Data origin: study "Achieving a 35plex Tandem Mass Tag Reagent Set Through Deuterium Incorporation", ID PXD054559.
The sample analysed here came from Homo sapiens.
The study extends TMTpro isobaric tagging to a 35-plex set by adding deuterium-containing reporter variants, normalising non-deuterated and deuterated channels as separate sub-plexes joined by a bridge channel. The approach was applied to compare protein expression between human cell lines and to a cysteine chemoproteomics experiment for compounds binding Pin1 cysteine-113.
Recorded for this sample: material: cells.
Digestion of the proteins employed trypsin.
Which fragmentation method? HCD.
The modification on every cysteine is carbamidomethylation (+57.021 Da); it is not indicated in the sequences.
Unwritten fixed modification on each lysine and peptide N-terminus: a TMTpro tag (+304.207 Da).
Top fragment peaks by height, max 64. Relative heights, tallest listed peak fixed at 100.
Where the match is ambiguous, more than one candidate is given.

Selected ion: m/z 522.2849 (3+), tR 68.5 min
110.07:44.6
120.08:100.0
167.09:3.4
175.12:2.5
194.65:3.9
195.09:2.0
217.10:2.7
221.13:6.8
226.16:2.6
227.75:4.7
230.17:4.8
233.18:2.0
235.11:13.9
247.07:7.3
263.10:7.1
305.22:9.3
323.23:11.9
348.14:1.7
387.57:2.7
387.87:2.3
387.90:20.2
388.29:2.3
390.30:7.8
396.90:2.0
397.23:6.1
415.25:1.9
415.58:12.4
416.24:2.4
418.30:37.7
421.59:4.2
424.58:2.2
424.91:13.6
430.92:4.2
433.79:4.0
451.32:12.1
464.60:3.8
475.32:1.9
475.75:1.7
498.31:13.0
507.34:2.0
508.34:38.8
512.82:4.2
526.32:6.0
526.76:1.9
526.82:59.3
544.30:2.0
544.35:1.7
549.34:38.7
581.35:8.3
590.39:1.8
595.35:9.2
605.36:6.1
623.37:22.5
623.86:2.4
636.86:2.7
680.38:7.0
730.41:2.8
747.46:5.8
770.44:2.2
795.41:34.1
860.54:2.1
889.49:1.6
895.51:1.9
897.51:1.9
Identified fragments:
- y1 +K, 451.32
- y1^2, 226.16
- y2 +G, 508.34
- y3 +D, 623.37
- y4 +F, 770.44
- b1 +L, 418.30
- b2 +M, 549.34
- b3 +M, 680.38
- b4 +D, 795.41
- y3-H2O, 605.36
- a1, 390.30
- DF-CO internal, 235.11
- MD internal, 247.07
- DF internal, 263.10
- immonium F, 120.08
- cleaved tag, 305.22
First choice: LMMDFDGK, probability 0.99
Precursor mass error: +2.7 ppm
Intensity explained: 53%
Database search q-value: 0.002
Protein match: RNA-binding protein 47 (RBM47, A0AV96)
Protein's organism: Homo sapiens
Precursor neutral mass: 1563.833 Da